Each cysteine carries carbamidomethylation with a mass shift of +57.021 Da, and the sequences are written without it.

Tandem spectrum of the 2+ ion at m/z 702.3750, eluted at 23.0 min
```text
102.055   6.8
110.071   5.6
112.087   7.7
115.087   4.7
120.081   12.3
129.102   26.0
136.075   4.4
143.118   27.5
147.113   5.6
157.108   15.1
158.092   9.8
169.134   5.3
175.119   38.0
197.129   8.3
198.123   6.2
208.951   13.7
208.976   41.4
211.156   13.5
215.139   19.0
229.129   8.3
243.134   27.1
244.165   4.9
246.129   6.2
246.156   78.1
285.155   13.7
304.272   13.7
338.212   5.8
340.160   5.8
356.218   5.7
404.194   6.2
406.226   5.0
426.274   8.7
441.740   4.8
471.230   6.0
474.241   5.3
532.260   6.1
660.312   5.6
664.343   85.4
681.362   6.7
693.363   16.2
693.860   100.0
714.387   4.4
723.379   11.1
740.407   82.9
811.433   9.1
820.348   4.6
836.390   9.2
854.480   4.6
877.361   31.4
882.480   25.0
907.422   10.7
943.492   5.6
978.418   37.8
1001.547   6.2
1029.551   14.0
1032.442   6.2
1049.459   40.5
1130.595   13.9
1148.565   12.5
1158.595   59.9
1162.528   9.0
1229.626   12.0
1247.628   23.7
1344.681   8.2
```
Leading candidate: RVVAAAGDAAFEAR
Match probability: 0.99
PTMs: none
Molecular formula: C60H98N20O19
Calculated monoisotopic mass: 1402.7317 Da
Error: +2.7 ppm
Matched intensity: 61%
Backbone bonds with an ion: 11 of 13
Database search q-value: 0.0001
Observed mass: 1402.735 Da
Order not shown by the fragments: V3-A4, G7-D8
Identified fragments:
  102.06 immonium E
  112.09 immonium R-NH3
  120.08 immonium F
  157.11 y1-H2O
  158.09 y1-NH3
  175.12 y1
  229.13 y2-NH3
  246.16 y2
  338.21 b3-NH3
  406.23 b9²⁺
  426.27 b4
  441.74 b10²⁺
  664.34 y6
  693.36 prec-H2O²⁺
  693.86 prec-NH3²⁺
  723.38 b8-NH3
  740.41 b8
  811.43 b9
  836.39 y8
  854.48 a10
  882.48 b10
  907.42 y9
  1001.55 a11
  1029.55 b11
  1130.60 a12
  1148.57 y12
  1158.60 b12
  1229.63 b13
  1247.63 y13

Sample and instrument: organism=Toxoplasma gondii GT1. Sample details: material: tachyzoites. Cleaved with trypsin. Instrument of acquisition: Q Exactive.